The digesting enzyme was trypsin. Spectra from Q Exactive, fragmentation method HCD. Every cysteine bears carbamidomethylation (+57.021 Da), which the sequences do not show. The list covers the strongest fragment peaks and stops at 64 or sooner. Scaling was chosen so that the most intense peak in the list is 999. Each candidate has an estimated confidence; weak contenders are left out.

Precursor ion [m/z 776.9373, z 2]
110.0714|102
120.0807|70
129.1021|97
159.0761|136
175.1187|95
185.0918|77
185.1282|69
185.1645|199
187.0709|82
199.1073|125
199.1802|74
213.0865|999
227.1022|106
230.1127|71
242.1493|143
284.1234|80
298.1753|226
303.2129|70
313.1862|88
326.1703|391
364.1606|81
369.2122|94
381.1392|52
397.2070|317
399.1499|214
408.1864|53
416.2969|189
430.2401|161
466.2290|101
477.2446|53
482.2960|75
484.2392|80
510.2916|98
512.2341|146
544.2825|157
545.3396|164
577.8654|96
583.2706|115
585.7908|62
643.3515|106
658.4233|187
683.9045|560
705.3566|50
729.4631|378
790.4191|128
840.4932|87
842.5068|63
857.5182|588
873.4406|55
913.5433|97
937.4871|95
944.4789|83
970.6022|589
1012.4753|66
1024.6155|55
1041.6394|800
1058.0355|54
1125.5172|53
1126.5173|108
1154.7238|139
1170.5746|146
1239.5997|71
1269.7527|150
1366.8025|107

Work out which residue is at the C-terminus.
K, lysine.

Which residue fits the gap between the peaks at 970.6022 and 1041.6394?
That is a gap of 71.0372, so it matches alanine (A) (residue mass 71.0371).

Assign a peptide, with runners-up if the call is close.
{"DAPDIALQAIELRK": "99%"}

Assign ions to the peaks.
y2 = 303.2129; y3 = 416.2969; y4 = 545.3396; y5 = 658.4233; y6 = 729.4631; y7 = 857.5182; y8 = 970.6022; y9 = 1041.6394; y10 = 1154.7238; y10 2+ = 577.8654; y11 = 1269.7527; y12 = 1366.8025; y12 2+ = 683.9045; b2 = 187.0709; b3 = 284.1234; b4 = 399.1499; b5 = 512.2341; b6 = 583.2706; y1-H2O = 129.1021; y7-NH3 = 840.4932; y9-NH3 = 1024.6155; b4-H2O = 381.1392; a2 = 159.0761; a5 = 484.2392; internal-PD-CO = 185.0918; internal-IA = 185.1282; internal-PD = 213.0865; internal-LQ = 242.1493; internal-ALQ = 313.1862; internal-PDI = 326.1703; internal-APDI = 397.2070; internal-PDIAL = 510.2916

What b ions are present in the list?
b2, b3, b4, b5 and b6.